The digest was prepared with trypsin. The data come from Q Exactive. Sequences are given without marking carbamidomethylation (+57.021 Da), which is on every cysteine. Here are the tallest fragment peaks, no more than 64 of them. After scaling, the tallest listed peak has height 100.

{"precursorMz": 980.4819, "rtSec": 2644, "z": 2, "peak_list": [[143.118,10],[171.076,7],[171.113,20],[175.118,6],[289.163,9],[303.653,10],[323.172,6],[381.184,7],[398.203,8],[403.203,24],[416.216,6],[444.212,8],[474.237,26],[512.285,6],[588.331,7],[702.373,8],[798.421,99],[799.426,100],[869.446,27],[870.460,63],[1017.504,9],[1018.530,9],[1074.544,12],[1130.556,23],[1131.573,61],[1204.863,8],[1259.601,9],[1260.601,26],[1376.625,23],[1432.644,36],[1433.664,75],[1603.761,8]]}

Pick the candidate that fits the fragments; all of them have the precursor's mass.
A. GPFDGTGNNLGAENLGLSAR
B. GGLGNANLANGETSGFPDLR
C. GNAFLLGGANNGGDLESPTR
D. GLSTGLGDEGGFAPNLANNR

Answer: D

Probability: 0.99
Fragment matches: {"a2": 143.118, "b2": 171.113, "y1": 175.118, "y2": 289.163, "b5-H2O": 398.203, "y3": 403.203, "b5": 416.216, "y4": 474.237, "y7": 798.421, "y7 isotope": 799.426, "y8": 869.446, "y11": 1130.556, "b14": 1259.601}